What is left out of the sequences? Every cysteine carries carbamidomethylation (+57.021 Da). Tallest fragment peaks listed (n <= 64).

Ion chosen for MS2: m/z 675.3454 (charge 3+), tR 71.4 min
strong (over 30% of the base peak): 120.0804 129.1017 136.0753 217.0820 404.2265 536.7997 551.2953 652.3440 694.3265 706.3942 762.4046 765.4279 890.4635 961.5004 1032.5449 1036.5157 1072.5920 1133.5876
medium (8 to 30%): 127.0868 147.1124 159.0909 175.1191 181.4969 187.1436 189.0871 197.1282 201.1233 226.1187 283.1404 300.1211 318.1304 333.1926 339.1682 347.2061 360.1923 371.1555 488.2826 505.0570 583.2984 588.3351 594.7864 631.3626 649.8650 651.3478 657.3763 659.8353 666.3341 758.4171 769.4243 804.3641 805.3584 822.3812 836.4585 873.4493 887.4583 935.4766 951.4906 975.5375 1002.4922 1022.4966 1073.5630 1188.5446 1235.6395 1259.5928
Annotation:
175.1191 y1
347.2061 y3
404.2265 y4
551.2953 y5
652.3440 y6
765.4279 y7
836.4585 y8
951.4906 y9
657.3763 b6
758.4171 b7
887.4583 b8
1002.4922 b9
1188.5446 b11
594.7864 b11++
1259.5928 b12
120.0804 immonium F
159.0909 immonium W
Likeliest peptide: KVWATATEDADALTFGATR
Probability: 90%
Molecular formula: C89H138N24O30 | Calculated mass: 2023.0011 Da | Mass error: +6.6 ppm | Matched intensity: 31% | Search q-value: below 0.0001 | Neutral mass: 2023.014 Da | Order not shown by the fragments: K1-A6, A17-T18
Further peaks fit a co-eluting peptide: SETAAQMLEEIK, charge 2, m/z 675.34; its peaks: y1 147.1124, b2 217.0820, b3 318.1304, y6 762.4046, y7 890.4635, y8 961.5004, y9 1032.5449, y10 1133.5876

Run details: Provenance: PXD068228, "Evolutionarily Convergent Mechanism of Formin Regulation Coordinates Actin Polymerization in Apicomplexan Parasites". Biological source: Toxoplasma gondii ME49. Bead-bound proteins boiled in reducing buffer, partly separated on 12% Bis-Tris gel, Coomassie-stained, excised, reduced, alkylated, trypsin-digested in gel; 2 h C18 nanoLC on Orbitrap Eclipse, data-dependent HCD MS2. Experimental condition: strain: ME49; extract: in-gel tryptic digest. Protease used: trypsin. The instrument was Orbitrap Eclipse.